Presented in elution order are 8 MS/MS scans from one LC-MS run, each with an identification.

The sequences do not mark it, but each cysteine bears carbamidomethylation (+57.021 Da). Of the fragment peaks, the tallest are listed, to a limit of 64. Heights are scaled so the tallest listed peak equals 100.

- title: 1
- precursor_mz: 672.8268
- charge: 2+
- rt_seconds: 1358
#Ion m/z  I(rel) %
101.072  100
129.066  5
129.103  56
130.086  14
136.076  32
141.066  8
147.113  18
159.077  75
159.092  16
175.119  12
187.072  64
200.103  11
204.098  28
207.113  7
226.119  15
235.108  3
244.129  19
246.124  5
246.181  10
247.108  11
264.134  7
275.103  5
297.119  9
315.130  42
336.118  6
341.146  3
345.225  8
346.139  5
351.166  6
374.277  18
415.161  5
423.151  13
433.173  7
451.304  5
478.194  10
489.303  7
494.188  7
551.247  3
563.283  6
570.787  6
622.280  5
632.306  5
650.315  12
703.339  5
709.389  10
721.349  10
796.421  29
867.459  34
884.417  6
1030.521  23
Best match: DAQYASGYDKVK, secure, 99%
Neutral mass: 1343.639 Da
Ion assignments: 101.072 = immonium Q, 129.103 = y1-18, 130.086 = y1-17, 136.076 = immonium Y, 147.113 = y1, 159.077 = a2, 187.072 = b2, 200.103 = AQ internal, 207.113 = YA-28 internal, 235.108 = YA internal, 244.129 = DK internal, 246.181 = y2, 297.119 = b3-18, 315.130 = b3, 336.118 = GYD internal, 374.277 = y3, 423.151 = SGYD internal, 478.194 = b4, 489.303 = y4, 570.787 = y10-18^2, 709.389 = y6, 796.421 = y7, 867.459 = y8, 1030.521 = y9

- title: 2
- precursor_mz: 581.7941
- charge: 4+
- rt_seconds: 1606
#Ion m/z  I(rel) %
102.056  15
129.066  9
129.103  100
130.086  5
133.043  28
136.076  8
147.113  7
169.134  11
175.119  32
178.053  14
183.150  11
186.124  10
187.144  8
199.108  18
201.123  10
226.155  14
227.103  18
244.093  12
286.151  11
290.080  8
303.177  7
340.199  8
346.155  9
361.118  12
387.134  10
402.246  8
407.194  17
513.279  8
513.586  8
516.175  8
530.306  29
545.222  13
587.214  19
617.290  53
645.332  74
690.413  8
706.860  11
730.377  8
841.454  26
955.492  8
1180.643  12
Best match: LPECEAVCGKPKNPVDQVQR, probable, 90%
Neutral mass: 2323.147 Da
Ion assignments: 102.056 = immonium E, 133.043 = immonium C(cam), 175.119 = y1, 183.150 = a2, 286.151 = y2-17, 303.177 = y2, 340.199 = PKN internal, 346.155 = CGK internal, 361.118 = CEA internal, 387.134 = PEC internal, 402.246 = y3, 513.279 = y4-17, 516.175 = PECE internal, 530.306 = y4, 587.214 = PECEA internal, 645.332 = y5, 841.454 = y7, 955.492 = y8, 1180.643 = y10

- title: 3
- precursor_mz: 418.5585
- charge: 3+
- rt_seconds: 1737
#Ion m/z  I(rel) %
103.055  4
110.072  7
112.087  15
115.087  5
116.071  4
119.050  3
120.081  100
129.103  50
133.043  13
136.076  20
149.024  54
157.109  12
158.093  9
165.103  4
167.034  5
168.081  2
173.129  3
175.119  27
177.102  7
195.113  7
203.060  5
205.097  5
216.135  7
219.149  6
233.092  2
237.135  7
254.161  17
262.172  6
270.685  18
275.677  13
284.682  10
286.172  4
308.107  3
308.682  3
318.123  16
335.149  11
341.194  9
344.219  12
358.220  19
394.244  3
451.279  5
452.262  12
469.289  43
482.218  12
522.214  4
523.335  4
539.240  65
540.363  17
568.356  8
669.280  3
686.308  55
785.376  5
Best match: RPSKVFGFCR, secure, 99%
Neutral mass: 1252.654 Da
Ion assignments: 112.087 = immonium R-17, 120.081 = immonium F, 133.043 = immonium C(cam), 157.109 = y1-18, 158.093 = y1-17, 168.081 = y2^2, 175.119 = y1, 177.102 = FG-28 internal, 205.097 = FG internal, 216.135 = SK internal, 237.135 = b2-17, 254.161 = b2, 275.677 = b5-18^2, 284.682 = b5^2, 308.107 = FC internal, 318.123 = y2-17, 335.149 = y2, 341.194 = b3, 358.220 = b6^2, 451.279 = b4-18, 452.262 = b4-17, 469.289 = b4, 482.218 = y3, 522.214 = y4-17, 539.240 = y4, 540.363 = a5, 568.356 = b5, 669.280 = y5-17, 686.308 = y5, 785.376 = y6

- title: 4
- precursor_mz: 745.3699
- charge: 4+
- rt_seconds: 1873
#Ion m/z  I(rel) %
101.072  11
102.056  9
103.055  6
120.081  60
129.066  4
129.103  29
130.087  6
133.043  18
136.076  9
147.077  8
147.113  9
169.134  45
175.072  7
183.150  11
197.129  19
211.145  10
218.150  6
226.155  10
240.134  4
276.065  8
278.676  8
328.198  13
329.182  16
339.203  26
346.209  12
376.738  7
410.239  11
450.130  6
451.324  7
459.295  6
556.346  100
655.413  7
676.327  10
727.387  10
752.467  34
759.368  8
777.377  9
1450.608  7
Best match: SSCDQLEKSNAETPKDSTFTPVPIQAK, probable, 90%
Neutral mass: 2977.450 Da
Ion assignments: 101.072 = immonium Q, 102.056 = immonium E, 120.081 = immonium F, 129.103 = y1-18, 130.087 = y1-17, 133.043 = immonium C(cam), 147.077 = a2, 147.113 = y1, 169.134 = PV-28 internal, 175.072 = b2, 183.150 = PI-28 internal, 197.129 = PV internal, 211.145 = PI internal, 218.150 = y2, 226.155 = PK internal, 276.065 = CD internal, 278.676 = y5^2, 328.198 = y3-18, 329.182 = y3-17, 339.203 = PIQ internal, 346.209 = y3, 376.738 = y7^2, 410.239 = PIQA internal, 450.130 = b4, 459.295 = y4, 556.346 = y5, 655.413 = y6, 676.327 = PKDSTF internal, 752.467 = y7, 1450.608 = b13

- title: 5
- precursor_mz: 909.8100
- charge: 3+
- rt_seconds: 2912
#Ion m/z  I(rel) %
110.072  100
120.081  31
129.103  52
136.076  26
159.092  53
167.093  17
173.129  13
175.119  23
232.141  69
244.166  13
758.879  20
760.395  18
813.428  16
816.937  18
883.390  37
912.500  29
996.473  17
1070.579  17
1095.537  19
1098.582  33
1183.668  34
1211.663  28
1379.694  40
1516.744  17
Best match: ESRLPVMVWIHGGGLVLGGASTYDGR, probable, 90%
Neutral mass: 2726.408 Da
Ion assignments: 110.072 = immonium H, 136.076 = immonium Y, 159.092 = immonium W, 175.119 = y1, 232.141 = y2, 758.879 = y16^2, 760.395 = b14^2, 813.428 = b7, 816.937 = b15^2, 883.390 = y9, 912.500 = b8, 996.473 = y10, 1070.579 = a9, 1095.537 = y11, 1098.582 = b9, 1183.668 = a10, 1211.663 = b10, 1379.694 = y15, 1516.744 = y16

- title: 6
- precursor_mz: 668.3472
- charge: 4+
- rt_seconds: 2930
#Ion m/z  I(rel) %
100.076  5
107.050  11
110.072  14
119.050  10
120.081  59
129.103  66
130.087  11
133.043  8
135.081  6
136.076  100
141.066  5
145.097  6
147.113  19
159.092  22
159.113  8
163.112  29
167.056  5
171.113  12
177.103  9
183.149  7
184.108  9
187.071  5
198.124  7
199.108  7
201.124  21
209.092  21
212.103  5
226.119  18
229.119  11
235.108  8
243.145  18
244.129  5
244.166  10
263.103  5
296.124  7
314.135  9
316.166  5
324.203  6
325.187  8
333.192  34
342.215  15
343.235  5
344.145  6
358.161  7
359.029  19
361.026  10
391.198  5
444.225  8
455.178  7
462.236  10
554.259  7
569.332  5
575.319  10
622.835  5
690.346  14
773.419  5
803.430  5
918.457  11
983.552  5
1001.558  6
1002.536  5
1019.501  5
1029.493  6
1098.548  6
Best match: NKVSVTCLVKDFYPTDIDIEWK, secure, 99%
Neutral mass: 2669.360 Da
Ion assignments: 120.081 = immonium F, 129.103 = y1-18, 130.087 = y1-17, 133.043 = immonium C(cam), 136.076 = immonium Y, 147.113 = y1, 159.092 = immonium W, 171.113 = PT-28 internal, 199.108 = PT internal, 201.124 = VT internal, 226.119 = b2-17, 229.119 = DI internal, 235.108 = DF-28 internal, 243.145 = b2, 244.129 = KD internal, 263.103 = DF internal, 296.124 = PTD-18 internal, 314.135 = PTD internal, 316.166 = y2-17, 324.203 = b3-18, 325.187 = b3-17, 333.192 = y2, 342.215 = b3, 344.145 = DID internal, 358.161 = DIE internal, 391.198 = KDF internal, 444.225 = y3-18, 462.236 = y3, 554.259 = KDFY internal, 575.319 = y4, 622.835 = b11^2, 690.346 = y5, 803.430 = y6, 918.457 = y7, 1019.501 = y8, 1098.548 = y9-18

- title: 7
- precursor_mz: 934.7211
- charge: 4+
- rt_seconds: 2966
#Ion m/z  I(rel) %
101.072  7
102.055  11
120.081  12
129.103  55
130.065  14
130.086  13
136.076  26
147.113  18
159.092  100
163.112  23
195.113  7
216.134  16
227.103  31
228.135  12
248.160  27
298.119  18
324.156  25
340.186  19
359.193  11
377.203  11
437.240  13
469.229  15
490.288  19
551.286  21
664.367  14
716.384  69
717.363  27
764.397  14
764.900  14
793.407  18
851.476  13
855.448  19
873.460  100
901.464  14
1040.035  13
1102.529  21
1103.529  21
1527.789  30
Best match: SKVSVTCLVKDFYPPEINIEWQSNGQPELETK, probable, 90%
Neutral mass: 3734.855 Da
Ion assignments: 101.072 = immonium Q, 102.055 = immonium E, 120.081 = immonium F, 129.103 = y1-18, 130.086 = y1-17, 136.076 = immonium Y, 147.113 = y1, 159.092 = immonium W, 195.113 = PP internal, 216.134 = b2, 227.103 = PE internal, 228.135 = IN internal, 248.160 = y2, 324.156 = PPE internal, 340.186 = PEI internal, 359.193 = y3-18, 377.203 = y3, 437.240 = PPEI internal, 469.229 = PELE internal, 490.288 = y4, 551.286 = PPEIN internal, 664.367 = PPEINI internal, 716.384 = y6, 764.397 = b13^2, 764.900 = b13^2 isotope, 901.464 = y8, 1102.529 = y10, 1103.529 = y10 isotope, 1527.789 = b13

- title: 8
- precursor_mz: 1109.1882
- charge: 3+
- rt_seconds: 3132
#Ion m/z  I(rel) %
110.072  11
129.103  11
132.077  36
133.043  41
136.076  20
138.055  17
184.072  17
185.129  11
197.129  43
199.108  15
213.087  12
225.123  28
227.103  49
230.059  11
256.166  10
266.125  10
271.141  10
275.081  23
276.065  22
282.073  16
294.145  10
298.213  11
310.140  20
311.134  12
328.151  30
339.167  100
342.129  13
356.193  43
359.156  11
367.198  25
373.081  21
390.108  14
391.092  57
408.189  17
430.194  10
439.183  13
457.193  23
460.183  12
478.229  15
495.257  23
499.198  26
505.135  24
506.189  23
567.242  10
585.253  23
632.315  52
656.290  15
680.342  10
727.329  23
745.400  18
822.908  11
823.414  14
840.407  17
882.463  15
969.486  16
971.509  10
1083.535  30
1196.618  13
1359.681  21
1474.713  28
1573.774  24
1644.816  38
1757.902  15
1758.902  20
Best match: (-17.03)-QLNCDDPETEQAALLAVDYINSHIHQGYK, secure, 99%
Neutral mass: 3324.543 Da
Ion assignments: 110.072 = immonium H, 129.103 = y1-18, 133.043 = immonium C(cam), 136.076 = immonium Y, 185.129 = AL internal, 197.129 = a2, 199.108 = PE-28 internal, 213.087 = DP internal, 225.123 = b2, 227.103 = PE internal, 256.166 = AAL internal, 266.125 = HQ internal, 271.141 = QAA internal, 275.081 = NC internal, 276.065 = CD internal, 298.213 = ALL internal, 310.140 = PET-18 internal, 328.151 = PET internal, 339.167 = b3, 342.129 = DPE internal, 359.156 = TEQ internal, 367.198 = y3, 390.108 = NCD internal, 391.092 = CDD internal, 430.194 = TEQA internal, 457.193 = PETE internal, 478.229 = y4-17, 495.257 = y4, 499.198 = b4, 505.135 = NCDD internal, 585.253 = PETEQ internal, 632.315 = y5, 656.290 = PETEQA internal, 680.342 = y11^2, 745.400 = y6, 822.908 = y14^2, 823.414 = y14^2 isotope, 882.463 = y7, 969.486 = y8, 971.509 = y17^2, 1083.535 = y9, 1196.618 = y10, 1359.681 = y11, 1474.713 = y12, 1573.774 = y13, 1644.816 = y14, 1757.902 = y15, 1758.902 = y15 isotope

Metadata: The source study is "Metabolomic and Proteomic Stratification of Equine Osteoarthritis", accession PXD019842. The biological material was derived from Equus caballus. Conditions of this sample: material: synovial fluid; extract: native (no depletion). Enzyme used for proteolysis: trypsin. Data acquired on Q Exactive.